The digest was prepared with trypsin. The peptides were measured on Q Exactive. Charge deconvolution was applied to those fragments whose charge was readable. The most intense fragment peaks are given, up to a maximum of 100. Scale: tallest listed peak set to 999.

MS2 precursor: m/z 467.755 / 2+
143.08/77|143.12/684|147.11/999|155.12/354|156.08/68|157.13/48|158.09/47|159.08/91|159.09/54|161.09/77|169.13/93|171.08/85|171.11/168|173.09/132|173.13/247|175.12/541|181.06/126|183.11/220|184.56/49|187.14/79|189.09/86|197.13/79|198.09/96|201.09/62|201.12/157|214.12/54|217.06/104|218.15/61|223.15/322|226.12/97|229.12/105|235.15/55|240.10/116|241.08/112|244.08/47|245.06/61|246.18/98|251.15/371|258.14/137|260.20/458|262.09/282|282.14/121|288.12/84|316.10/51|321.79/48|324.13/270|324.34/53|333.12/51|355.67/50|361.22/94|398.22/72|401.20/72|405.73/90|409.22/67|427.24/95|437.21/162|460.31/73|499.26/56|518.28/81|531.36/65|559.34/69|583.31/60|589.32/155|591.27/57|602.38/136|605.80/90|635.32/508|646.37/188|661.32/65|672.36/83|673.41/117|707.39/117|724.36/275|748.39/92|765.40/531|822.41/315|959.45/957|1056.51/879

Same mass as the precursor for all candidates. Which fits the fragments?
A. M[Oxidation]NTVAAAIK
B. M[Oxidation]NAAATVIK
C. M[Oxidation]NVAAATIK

(B)

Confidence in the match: 0.99
Peaks accounted for: y(1) at 147.11, b(2)-CH4SO at 198.09, b(2)-H2O at 244.08, b(2)-NH3 at 245.06, y(2) at 260.20, b(2) at 262.09, b(3)-NH3 at 316.10, b(3) at 333.12, y(4) at 460.31, y(5) at 531.36, y(6) at 602.38, y(7) at 673.41